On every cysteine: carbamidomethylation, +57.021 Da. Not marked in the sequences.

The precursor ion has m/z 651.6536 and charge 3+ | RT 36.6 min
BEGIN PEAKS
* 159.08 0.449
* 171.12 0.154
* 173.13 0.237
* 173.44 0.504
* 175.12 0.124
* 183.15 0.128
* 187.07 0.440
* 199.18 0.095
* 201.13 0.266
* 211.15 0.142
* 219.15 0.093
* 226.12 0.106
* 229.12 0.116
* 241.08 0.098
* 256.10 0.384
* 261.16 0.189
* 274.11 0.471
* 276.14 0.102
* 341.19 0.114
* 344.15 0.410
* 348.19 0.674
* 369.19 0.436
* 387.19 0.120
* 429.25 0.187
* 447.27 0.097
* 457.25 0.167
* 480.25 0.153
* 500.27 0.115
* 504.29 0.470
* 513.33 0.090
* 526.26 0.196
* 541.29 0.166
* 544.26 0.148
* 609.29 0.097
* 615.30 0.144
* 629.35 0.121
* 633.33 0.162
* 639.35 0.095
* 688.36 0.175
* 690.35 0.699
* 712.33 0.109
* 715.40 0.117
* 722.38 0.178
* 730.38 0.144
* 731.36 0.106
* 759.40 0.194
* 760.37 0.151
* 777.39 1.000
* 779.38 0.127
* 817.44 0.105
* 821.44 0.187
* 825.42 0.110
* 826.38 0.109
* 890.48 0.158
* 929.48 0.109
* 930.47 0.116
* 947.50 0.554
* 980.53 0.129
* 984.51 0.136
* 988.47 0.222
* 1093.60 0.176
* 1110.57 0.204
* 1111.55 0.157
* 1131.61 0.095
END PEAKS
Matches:
* DASILDDLYGLSGEGVSNK, 0.99
Elemental formula: C83H133N21O33
Precursor error: +0.8 ppm
Cleavages seen: 15 of 18
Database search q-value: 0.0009
Taxon: Fusobacterium nucleatum
What each peak is:
  159.08 a2
  171.12 internal GL
  173.13 internal SI-CO
  187.07 b2
  201.13 internal SI
  229.12 internal LD
  256.10 b3-H2O
  261.16 y2
  274.11 b3
  344.15 internal LDD
  348.19 y3
  369.19 b4-H2O
  387.19 b4
  429.25 y4-H2O
  447.27 y4
  500.27 b5
  504.29 y5
  615.30 b6
  633.33 y6
  690.35 y7
  712.33 b7-H2O
  777.39 y8
  825.42 b8-H2O
  890.48 y9
  929.48 y10-H2O
  930.47 y10-NH3
  947.50 y10
  988.47 b9-H2O
  1110.57 y11

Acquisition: The biological material was derived from Fusobacterium nucleatum subsp. nucleatum ATCC 23726. The sample: strain: ATCC 23726. Peptides were produced with trypsin as the protease. The instrument was Orbitrap Fusion, and the fragmentation method was HCD.